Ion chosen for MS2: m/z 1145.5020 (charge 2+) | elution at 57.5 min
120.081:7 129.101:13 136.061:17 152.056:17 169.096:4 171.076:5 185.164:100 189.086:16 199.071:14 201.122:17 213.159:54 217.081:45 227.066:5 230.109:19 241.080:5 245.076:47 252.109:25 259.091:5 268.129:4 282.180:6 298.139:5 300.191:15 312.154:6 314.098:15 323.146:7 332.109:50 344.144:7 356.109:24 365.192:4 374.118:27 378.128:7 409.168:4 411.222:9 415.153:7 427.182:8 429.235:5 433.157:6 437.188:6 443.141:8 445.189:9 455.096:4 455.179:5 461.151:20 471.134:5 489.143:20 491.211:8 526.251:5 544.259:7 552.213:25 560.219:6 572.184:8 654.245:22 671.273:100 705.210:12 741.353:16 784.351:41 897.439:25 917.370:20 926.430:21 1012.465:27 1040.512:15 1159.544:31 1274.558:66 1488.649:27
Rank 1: VLSEDEEDVDFDIIHNANDT
Confidence: high, 99%
Modifications: none
Formula: C96H144N24O41
Precursor error: -1.1 ppm
Bonds covered: 12 of 19
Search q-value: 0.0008
Protein: Filamin-B (FLNB, O75369)
Position in protein: 787-806
Specificity: one end was not made by the enzyme
Stretches of unproven order: V1-L2, H15-T20
Annotation: 120.08 [Imm-F]; 185.16 [a2]; 201.12 [int(LS)]; 213.16 [b2]; 217.08 [y2-H2O]; 227.07 [int(ED-H2O)]; 241.08 [int(EE-H2O)]; 245.08 [int(ED)]; 252.11 [int(HN)]; 259.09 [int(EE)]; 282.18 [b3-H2O]; 300.19 [b3]; 323.15 [int(HNA)]; 332.11 [y3-NH3]; 344.14 [int(EDV)]; 356.11 [int(EDE-H2O)]; 365.19 [int(IHN)]; 374.12 [int(EDE)]; 378.13 [int(DFD)]; 411.22 [b4-H2O]; 415.15 [int(NAND)]; 429.24 [b4]; 437.19 [int(HNAN)]; 445.19 [int(LSED)]; 461.15 [int(SEDE)]; 489.14 [int(DEED)]; 491.21 [int(DFDI)]; 526.25 [b5-H2O]; 544.26 [b5]; 654.25 [y6-NH3]; 671.27 [y6]; 784.35 [y7]; 897.44 [y8]; 917.37 [b8]; 1012.47 [y9]; 1159.54 [y10]; 1274.56 [y11]; 1488.65 [y13]

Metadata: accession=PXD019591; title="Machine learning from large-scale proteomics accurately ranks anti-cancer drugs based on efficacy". In terms of species, the sample is from Homo sapiens. Conditions of this sample: material: cancer cell line. For digestion, trypsin was used. The experiment used Q Exactive Plus as its mass spectrometer.